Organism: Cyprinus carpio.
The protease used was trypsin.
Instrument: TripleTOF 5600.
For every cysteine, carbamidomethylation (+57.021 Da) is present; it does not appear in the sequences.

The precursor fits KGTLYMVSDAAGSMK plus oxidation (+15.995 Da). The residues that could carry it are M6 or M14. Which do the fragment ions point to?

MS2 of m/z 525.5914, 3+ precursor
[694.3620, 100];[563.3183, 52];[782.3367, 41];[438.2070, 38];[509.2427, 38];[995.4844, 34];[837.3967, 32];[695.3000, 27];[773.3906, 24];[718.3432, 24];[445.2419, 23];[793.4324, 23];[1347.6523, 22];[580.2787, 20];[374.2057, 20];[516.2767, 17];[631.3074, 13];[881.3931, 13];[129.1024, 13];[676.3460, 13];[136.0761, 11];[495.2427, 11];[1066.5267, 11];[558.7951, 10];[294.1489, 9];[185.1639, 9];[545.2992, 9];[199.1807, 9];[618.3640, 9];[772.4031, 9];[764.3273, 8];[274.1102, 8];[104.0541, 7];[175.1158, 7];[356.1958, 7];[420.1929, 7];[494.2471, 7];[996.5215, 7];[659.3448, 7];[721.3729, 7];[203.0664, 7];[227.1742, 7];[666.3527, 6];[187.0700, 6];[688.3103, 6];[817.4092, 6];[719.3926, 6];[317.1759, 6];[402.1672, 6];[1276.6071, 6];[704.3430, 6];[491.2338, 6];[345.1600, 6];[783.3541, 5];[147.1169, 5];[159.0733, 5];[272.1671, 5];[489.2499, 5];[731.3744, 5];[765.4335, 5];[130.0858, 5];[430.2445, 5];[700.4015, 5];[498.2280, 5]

Result: site M14, KGTLYMVSDAAGSM[+15.9949]K. Judged by y4 at 438.2070, b6 at 694.3620 and y8 at 782.3367, the fit is to M14 and not to M6.

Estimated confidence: high, 99%
Interpreted peaks:
ion	m/z
y2	294.1489
y4	438.2070
y5	509.2427
y6	580.2787
y7	695.3000
y8	782.3367
y9	881.3931
b5	563.3183
b6	694.3620
b7	793.4324
b9	995.4844
b10	1066.5267
y1-H2O	129.1024
y1-NH3	130.0858
y4-CH4SO	374.2057
y4-H2O	420.1929
y5-CH4SO	445.2419
y5-H2O	491.2338
y6-CH4SO	516.2767
y7-CH4SO	631.3074
y8-CH4SO	718.3432
y8-H2O	764.3273
y9-CH4SO	817.4092
b5-H2O	545.2992
b6-H2O	676.3460
b9-H2O(2+)	489.2499
a7	765.4335
int DA	187.0700
int SD	203.0664
immonium M	104.0541
immonium Y	136.0761